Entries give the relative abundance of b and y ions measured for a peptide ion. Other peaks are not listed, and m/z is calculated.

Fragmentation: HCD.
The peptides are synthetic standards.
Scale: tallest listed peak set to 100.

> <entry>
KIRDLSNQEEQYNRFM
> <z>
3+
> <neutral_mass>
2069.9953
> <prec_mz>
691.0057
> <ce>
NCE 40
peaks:
150.0583:23 y1
297.1267:20 y2
357.2189:21 b6(2+)
398.2874:11 b3
414.2403:37 b7(2+)
453.2278:24 y3
478.2696:24 b8(2+)
513.3143:45 b4
567.2708:72 y4
626.3984:20 b5
713.4304:31 b6
730.3341:100 y5
827.4734:75 b7
858.3927:80 y6
955.5320:19 b8
987.4353:73 y7
1116.4779:31 y8
END

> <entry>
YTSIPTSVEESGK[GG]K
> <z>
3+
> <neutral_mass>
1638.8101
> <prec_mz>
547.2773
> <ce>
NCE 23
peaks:
147.1128:3 y1
265.1183:21 b2
352.1503:3 b3
396.1983:5 y6(2+)
445.7325:3 y7(2+)
446.2722:9 y3
465.2344:10 b4
489.2485:4 y8(2+)
533.3042:18 y4
588.2988:100 y10(2+)
644.8408:6 y11(2+)
662.3468:21 y5
663.3348:6 b6
688.3568:20 y12(2+)
738.8807:7 y13(2+)
750.3668:7 b7
791.3893:23 y6
849.4352:3 b8
890.4578:4 y7
977.4898:3 y8
978.4778:4 b9
1175.5902:5 y10
END

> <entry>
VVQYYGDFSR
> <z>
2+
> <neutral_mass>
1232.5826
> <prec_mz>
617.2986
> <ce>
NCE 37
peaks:
175.1190:23 y1
199.1441:35 b2
262.1510:10 y2
327.2027:28 b3
372.6692:3 y6(2+)
409.2194:86 y3
490.2660:2 b4
524.2463:13 y4
581.2678:82 y5
744.3311:100 y6
907.3945:94 y7
1035.4530:59 y8
1134.5215:7 y9
END

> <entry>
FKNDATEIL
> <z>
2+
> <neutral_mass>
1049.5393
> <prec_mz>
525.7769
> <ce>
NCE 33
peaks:
132.1019:57 y1
245.1860:33 y2
276.1707:12 b2
403.6876:13 b7(2+)
505.2405:11 b4
576.2776:12 b5
677.3253:20 b6
806.3679:100 b7
919.4520:22 b8
END

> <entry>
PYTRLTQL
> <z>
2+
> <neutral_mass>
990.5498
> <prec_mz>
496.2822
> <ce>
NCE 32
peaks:
132.1019:15 y1
259.6397:3 b4(2+)
260.1605:4 y2
261.1234:14 b2
316.1818:4 b5(2+)
366.7056:10 b6(2+)
430.7349:16 b7(2+)
518.2722:12 b4
630.3933:7 y5
631.3562:8 b5
731.4410:86 y6
860.4625:22 b7
894.5043:100 y7
END

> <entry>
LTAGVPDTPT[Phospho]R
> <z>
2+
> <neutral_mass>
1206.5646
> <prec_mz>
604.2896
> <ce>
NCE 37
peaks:
175.1190:63 y1
215.1390:64 b2
343.1976:61 b4
554.2334:38 y4
766.3131:100 y6
993.4401:13 y9
END

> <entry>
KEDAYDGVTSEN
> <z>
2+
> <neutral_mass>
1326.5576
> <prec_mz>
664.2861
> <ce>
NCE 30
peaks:
133.0608:44 y1
262.1034:12 y2
373.1718:15 b3
390.1639:8 b7(2+)
444.2089:10 b4
450.1831:17 y4
490.2220:21 b9(2+)
607.2722:24 b5
722.2991:31 b6
779.3206:45 b7
878.3890:100 b8
979.4367:52 b9
1066.4688:15 b10
1195.5114:16 b11
END

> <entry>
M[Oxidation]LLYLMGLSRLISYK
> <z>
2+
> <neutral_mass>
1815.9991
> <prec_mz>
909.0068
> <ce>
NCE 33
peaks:
147.1128:20 y1
261.1267:70 b2
310.1761:19 y2
374.2108:100 b3
397.2082:41 y3
510.2922:10 y4
537.2741:28 b4
597.8223:9 b10(2+)
623.3763:4 y5
640.8734:5 y11(2+)
650.3582:9 b5
722.4050:12 y12(2+)
778.9471:17 y13(2+)
838.4202:6 b7
866.5094:21 y7
979.5935:9 y8
1036.6150:85 y9
1167.6554:90 y10
1280.7395:72 y11
1420.8054:9 b12
1443.8029:86 y12
1507.8375:5 b13
1556.8868:25 y13
END

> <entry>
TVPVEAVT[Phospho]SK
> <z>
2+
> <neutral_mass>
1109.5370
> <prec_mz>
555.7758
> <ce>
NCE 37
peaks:
147.1128:100 y1
201.1234:73 b2
234.1448:37 y2
585.2643:24 y5
714.3069:16 y6
910.4282:45 y8
END

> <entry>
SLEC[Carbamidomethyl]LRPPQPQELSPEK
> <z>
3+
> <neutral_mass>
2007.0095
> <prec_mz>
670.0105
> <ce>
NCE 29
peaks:
147.1128:9 y1
201.1234:46 b2
276.1554:2 y2
330.1660:10 b3
373.2082:30 y3
380.1945:1 b6(2+)
428.7209:2 b7(2+)
460.2402:12 y4
464.2427:22 y8(2+)
477.2473:2 b8(2+)
490.1966:2 b4
573.3243:8 y5
576.7984:1 y10(2+)
625.3248:17 y11(2+)
702.3668:8 y6
703.3754:32 y12(2+)
718.3536:2 b12(2+)
759.3818:13 b6
759.9174:33 y13(2+)
830.4254:4 y7
839.9327:66 y14(2+)
904.4540:100 y15(2+)
927.4782:42 y8
1055.5367:1 y9
1081.5459:9 b9
1152.5895:1 y10
1249.6423:6 y11
1306.6572:4 b11
1435.6998:6 b12
END